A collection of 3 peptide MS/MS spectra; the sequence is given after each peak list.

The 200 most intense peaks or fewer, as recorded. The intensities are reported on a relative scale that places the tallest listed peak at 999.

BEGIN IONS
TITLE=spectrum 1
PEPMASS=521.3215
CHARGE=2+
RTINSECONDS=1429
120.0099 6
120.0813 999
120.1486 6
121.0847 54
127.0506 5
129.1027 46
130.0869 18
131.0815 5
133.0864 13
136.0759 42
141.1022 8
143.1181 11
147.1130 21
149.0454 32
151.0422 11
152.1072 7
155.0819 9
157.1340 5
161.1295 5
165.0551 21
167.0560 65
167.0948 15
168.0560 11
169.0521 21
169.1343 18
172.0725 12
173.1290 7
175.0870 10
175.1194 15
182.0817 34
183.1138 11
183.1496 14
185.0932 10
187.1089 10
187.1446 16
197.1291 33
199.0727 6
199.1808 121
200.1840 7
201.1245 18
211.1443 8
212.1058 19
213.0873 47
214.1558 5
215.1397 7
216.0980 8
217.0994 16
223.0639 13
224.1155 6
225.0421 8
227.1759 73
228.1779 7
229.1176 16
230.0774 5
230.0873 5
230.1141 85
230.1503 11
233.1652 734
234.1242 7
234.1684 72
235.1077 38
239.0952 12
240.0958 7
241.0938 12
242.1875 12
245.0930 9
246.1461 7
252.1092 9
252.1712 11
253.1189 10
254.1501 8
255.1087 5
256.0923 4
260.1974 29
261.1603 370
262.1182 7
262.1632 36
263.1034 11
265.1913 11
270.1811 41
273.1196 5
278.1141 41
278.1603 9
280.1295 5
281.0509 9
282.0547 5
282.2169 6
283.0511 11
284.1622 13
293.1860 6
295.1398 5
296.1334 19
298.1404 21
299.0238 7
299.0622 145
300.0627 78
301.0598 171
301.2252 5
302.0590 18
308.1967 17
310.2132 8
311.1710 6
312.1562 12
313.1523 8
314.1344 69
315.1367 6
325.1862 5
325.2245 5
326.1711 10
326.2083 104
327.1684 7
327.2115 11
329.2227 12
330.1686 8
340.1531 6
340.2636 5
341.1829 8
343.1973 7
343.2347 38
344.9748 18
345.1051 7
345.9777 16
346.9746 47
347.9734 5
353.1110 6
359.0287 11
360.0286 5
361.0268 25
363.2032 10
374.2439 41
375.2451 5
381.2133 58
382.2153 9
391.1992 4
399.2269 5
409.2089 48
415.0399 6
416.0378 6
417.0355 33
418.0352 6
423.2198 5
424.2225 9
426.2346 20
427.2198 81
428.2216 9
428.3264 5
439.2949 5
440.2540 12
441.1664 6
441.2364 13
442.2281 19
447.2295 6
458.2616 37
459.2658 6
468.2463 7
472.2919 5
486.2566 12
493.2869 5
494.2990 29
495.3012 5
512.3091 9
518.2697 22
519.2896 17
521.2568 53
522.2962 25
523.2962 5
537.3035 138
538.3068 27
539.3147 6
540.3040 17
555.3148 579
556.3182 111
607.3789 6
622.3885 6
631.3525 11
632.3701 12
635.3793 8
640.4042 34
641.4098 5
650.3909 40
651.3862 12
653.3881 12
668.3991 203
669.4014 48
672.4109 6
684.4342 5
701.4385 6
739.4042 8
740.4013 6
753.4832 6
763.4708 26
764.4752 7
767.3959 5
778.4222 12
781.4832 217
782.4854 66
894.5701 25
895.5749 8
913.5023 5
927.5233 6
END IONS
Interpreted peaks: y(1) at 147.1130, y(3) at 374.2439, b(2) at 230.1503, b(3) at 329.2227, b(4) at 458.2616, b(6) at 668.3991, b(7) at 781.4832, y(1)-H2O at 129.1027, y(1)-NH3 at 130.0869, b(4)-H2O at 440.2540, b(4)-NH3 at 441.2364, b(6)-H2O at 650.3909, b(7)-H2O at 763.4708, a(3) at 301.2252, a(6) at 640.4042, a(7) at 753.4832, precursor-H2O^2 at 512.3091, y(3) M+1 at 375.2451, b(4) M+1 at 459.2658, a(6) M+1 at 641.4098, b(6) M+1 at 669.4014, b(7)-H2O M+1 at 764.4752, b(7) M+1 at 782.4854
Proposed sequence: KTVELPLNK
Match confidence: 90%
Close rivals: none
Chemical formula: C47H84N12O14
Monoisotopic mass: 1040.6230 Da
From protein: U3 small nucleolar RNA-associated protein 14 homolog A (UTP14A, Q9BVJ6)
Species: Homo sapiens

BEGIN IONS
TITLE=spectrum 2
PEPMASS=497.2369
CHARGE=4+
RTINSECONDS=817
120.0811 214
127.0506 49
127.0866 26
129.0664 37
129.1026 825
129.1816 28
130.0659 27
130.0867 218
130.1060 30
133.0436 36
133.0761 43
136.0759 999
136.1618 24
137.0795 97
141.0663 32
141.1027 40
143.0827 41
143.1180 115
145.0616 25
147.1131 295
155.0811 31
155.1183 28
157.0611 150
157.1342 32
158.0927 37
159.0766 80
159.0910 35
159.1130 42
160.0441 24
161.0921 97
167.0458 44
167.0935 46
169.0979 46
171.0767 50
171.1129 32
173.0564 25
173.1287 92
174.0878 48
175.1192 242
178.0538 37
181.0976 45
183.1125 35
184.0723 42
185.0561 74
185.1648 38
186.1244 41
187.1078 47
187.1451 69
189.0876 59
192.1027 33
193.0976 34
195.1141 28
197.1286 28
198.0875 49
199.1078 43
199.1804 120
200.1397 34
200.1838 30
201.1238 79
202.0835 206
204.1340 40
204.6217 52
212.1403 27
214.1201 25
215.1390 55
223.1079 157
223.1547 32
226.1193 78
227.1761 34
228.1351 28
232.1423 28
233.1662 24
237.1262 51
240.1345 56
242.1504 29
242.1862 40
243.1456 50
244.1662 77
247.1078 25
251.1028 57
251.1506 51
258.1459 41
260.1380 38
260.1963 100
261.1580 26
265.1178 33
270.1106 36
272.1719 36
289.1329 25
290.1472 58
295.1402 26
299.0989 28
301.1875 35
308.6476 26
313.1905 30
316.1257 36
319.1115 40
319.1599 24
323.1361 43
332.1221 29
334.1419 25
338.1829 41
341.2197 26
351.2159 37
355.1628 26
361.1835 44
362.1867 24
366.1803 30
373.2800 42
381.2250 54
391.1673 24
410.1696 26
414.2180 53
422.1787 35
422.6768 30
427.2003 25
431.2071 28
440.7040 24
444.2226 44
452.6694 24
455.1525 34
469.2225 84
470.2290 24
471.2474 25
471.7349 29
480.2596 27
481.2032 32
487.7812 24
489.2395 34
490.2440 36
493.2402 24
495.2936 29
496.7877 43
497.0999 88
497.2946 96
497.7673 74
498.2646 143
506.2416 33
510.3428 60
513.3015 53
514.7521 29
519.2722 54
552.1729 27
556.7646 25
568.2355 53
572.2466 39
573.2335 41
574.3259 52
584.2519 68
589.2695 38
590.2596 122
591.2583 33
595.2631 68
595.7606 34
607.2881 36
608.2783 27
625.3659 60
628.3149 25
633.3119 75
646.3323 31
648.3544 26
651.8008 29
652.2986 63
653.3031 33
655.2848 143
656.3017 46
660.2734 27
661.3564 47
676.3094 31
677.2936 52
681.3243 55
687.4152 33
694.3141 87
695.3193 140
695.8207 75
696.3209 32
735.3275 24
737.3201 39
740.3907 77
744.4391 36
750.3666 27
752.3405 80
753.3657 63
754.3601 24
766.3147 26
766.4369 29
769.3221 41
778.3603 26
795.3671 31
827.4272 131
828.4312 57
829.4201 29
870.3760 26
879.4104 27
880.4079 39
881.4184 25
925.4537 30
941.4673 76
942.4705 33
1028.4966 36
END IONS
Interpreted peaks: y(1) at 147.1131, y(2) at 260.1963, y(3) at 373.2800, y(3)^2 at 187.1451, y(4) at 510.3428, y(5) at 625.3659, y(5)^2 at 313.1905, y(6) at 740.3907, y(7) at 827.4272, y(7)^2 at 414.2180, y(8) at 941.4673, y(8)^2 at 471.2474, y(9) at 1028.4966, y(9)^2 at 514.7521, b(2) at 202.0835, b(3) at 316.1257, b(4) at 444.2226, b(5) at 607.2881, b(6) at 694.3141, y(1)-H2O at 129.1026, y(1)-NH3 at 130.0867, y(2)-H2O at 242.1862, y(9)-NH3^2 at 506.2416, y(10)-NH3^2 at 556.7646, y(12)-H2O^2 at 681.3243, b(2)-H2O at 184.0723, b(2)-NH3 at 185.0561, b(3)-NH3 at 299.0989, b(4)-NH3 at 427.2003, b(5)-H2O at 589.2695, b(5)-NH3 at 590.2596, b(5)-H2O^2 at 295.1402, b(6)-H2O at 676.3094, b(6)-NH3 at 677.2936, a(2) at 174.0878, int(DHL) at 366.1803, int(SDDH) at 455.1525, int(DDHL) at 481.2032, int(NKYS) at 493.2402, imm(Y) at 136.0759, imm(Y) M+1 at 137.0795, b(5)-NH3 M+1 at 591.2583, y(7) M+1 at 828.4312, y(8) M+1 at 942.4705
Proposed sequence: SNNKYSYTSNSDDHLLK
Match confidence: 99%
Close rivals: none
Chemical formula: C84H128N24O32
Monoisotopic mass: 1984.9126 Da
From protein: BTB/POZ domain-containing adapter for CUL3-mediated RhoA degradation protein 2 (TNFAIP1, Q13829)
Species: Homo sapiens

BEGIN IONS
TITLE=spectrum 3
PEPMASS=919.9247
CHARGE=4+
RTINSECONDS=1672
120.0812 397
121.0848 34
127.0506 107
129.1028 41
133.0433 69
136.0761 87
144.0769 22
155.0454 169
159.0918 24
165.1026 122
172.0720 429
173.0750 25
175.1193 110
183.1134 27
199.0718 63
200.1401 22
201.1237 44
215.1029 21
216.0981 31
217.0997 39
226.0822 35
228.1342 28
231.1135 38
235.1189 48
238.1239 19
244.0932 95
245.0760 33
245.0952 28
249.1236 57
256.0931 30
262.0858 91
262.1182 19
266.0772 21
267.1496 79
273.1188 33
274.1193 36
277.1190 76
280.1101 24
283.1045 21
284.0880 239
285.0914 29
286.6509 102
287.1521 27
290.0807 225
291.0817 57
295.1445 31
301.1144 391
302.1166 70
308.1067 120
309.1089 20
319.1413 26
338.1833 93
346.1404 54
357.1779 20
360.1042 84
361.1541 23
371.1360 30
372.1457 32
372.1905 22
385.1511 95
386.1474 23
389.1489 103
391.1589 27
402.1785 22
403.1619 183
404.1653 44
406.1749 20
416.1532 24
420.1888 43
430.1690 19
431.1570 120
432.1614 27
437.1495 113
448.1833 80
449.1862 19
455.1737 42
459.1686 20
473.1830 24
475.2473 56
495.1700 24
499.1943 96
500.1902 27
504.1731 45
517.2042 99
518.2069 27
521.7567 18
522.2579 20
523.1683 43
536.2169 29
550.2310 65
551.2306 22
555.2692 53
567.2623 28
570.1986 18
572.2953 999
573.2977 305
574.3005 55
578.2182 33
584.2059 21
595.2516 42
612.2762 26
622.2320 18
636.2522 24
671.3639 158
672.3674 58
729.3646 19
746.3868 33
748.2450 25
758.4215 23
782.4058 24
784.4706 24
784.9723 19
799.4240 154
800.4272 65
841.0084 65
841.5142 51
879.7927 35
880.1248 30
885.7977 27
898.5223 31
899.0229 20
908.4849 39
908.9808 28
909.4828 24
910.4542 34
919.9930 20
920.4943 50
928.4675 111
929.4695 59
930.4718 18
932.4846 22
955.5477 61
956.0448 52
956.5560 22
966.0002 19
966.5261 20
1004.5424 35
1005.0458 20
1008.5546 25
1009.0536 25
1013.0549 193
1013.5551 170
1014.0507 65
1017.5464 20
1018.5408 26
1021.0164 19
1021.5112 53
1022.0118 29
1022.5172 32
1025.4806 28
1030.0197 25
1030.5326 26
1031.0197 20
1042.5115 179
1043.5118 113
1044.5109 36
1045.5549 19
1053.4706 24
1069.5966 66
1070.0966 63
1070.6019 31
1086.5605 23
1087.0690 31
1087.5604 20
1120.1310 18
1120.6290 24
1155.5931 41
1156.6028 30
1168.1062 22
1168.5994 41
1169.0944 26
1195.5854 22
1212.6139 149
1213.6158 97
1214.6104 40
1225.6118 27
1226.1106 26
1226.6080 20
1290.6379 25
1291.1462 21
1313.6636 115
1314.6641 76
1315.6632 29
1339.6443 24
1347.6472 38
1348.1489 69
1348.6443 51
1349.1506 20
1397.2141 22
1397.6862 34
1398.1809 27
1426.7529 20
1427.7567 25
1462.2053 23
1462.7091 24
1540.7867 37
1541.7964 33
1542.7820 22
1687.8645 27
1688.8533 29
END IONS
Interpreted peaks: y(1) at 175.1193, y(2) at 338.1833, y(3) at 475.2473, y(3)^2 at 238.1239, y(4) at 572.2953, y(4)^2 at 286.6509, y(5) at 671.3639, y(6) at 799.4240, y(7) at 928.4675, y(8) at 1042.5115, y(8)^2 at 521.7567, y(9) at 1155.5931, y(10) at 1212.6139, y(11) at 1313.6636, y(12) at 1426.7529, y(13) at 1540.7867, y(14) at 1687.8645, y(15)^2 at 908.4849, y(16)^2 at 966.0002, y(17)^2 at 1030.0197, y(18)^2 at 1086.5605, y(19)^2 at 1168.1062, y(20)^2 at 1225.6118, y(22)^2 at 1347.6472, b(2) at 172.0720, b(3) at 301.1144, b(4) at 448.1833, b(5) at 595.2516, y(4)-NH3 at 555.2692, y(7)-H2O at 910.4542, y(8)-NH3 at 1025.4806, y(10)-NH3 at 1195.5854, y(17)-H2O^2 at 1021.0164, y(17)-NH3^2 at 1021.5112, b(2)-NH3 at 155.0454, b(3)-H2O at 283.1045, b(3)-NH3 at 284.0880, b(4)-H2O at 430.1690, b(4)-NH3 at 431.1570, a(2) at 144.0769, a(3) at 273.1188, a(4) at 420.1888, int(NL-CO) at 200.1401, int(VD) at 215.1029, int(NE-CO) at 216.0981, int(NE-H2O) at 226.0822, int(NL) at 228.1342, int(PH) at 235.1189, int(NE) at 244.0932, int(DE) at 245.0760, int(EF-CO) at 249.1236, int(C[+57.0215]E-CO) at 262.0858, int(FN) at 262.1182, int(FF-CO) at 267.1496, int(EF) at 277.1190, int(FC[+57.0215]-CO) at 280.1101, int(C[+57.0215]E) at 290.0807, int(FF) at 295.1445, int(FC[+57.0215]) at 308.1067, int(IQD) at 357.1779, int(DED) at 360.1042, int(C[+57.0215]EV-H2O) at 371.1360, int(QDK) at 372.1905, int(C[+57.0215]EV) at 389.1489, int(NEF) at 391.1589, int(FC[+57.0215]E) at 437.1495, int(FFC[+57.0215]) at 455.1737, int(C[+57.0215]EVD) at 504.1731, int(DEDY) at 523.1683, int(FC[+57.0215]EV) at 536.2169, imm(F) at 120.0812, imm(C(cam)) at 133.0433, imm(Y) at 136.0761, imm(F) M+1 at 121.0848, b(2) M+1 at 173.0750, int(NE) M+1 at 245.0952, b(3)-NH3 M+1 at 285.0914, y(4)^2 M+1 at 287.1521, int(C[+57.0215]E) M+1 at 291.0817, b(3) M+1 at 302.1166, int(FC[+57.0215]) M+1 at 309.1089, b(4)-NH3 M+1 at 432.1614, b(4) M+1 at 449.1862, y(8)^2 M+1 at 522.2579, y(4) M+1 at 573.2977, y(4) M+2 at 574.3005, y(5) M+1 at 672.3674, y(6) M+1 at 800.4272, y(15)^2 M+1 at 908.9808, y(15)^2 M+2 at 909.4828, y(7) M+1 at 929.4695, y(7) M+2 at 930.4718, y(17)-NH3^2 M+1 at 1022.0118, y(17)-NH3^2 M+2 at 1022.5172, y(8) M+1 at 1043.5118, y(8) M+2 at 1044.5109, y(18)^2 M+1 at 1087.0690, y(9) M+1 at 1156.6028, y(19)^2 M+1 at 1168.5994, y(19)^2 M+2 at 1169.0944, y(10) M+1 at 1213.6158, y(10) M+2 at 1214.6104, y(20)^2 M+1 at 1226.1106, y(20)^2 M+2 at 1226.6080, y(11) M+1 at 1314.6641, y(11) M+2 at 1315.6632, y(22)^2 M+1 at 1348.1489, y(22)^2 M+2 at 1348.6443, y(22)^2 M+3 at 1349.1506, y(12) M+1 at 1427.7567, y(13) M+1 at 1541.7964
Proposed sequence: GNEFFC[+57.0215]EVDEDYIQDKFNLTGLNEQVPHYR
Match confidence: 99%
Close rivals: none
Chemical formula: C163H234N42O54S
Monoisotopic mass: 3675.6576 Da
From protein: Casein kinase II subunit beta (CSNK2B, P67870)
Species: Homo sapiens

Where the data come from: organism=Homo sapiens. Recorded for this sample: strain: MHCC97H; material: cells; genotype: overexpression of Myc-tagged TNFAIP1; treatment: anti-Myc co-immunoprecipitation; extract: anti-Myc pull-down, in-gel tryptic digest. Digestion enzyme: trypsin. The spectra come from Q Exactive HF-X, and fragmentation was by HCD.